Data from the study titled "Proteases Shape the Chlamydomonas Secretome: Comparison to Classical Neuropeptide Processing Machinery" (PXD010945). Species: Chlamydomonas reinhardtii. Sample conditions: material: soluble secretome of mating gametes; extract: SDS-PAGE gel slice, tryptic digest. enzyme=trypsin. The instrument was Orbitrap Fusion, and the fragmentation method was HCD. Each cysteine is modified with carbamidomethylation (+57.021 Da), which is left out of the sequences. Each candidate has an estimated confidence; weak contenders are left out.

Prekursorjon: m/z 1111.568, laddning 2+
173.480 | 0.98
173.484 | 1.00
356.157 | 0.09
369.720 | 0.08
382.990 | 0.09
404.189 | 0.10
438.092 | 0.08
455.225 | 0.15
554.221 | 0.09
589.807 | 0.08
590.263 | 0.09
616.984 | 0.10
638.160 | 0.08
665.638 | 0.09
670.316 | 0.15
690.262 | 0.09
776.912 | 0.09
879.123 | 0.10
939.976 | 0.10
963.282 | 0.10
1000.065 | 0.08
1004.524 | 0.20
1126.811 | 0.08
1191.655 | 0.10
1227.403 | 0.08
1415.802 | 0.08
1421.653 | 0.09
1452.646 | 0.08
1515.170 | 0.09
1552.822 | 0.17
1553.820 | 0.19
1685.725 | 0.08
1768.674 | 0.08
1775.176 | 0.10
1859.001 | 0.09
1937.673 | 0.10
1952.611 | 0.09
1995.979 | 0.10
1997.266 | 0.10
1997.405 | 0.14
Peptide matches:
  TNPSGNVPYTPCLSLLYGLR: 0.60
  none of these: 0.40
Neutral mass: 2221.121 Da
Interpreted peaks: 554.221 b(6)-NH3, 670.316 b(7), 776.912 y(13)^2+, 1191.655 y(10), 1552.822 y(13), 1553.820 y(13) M+1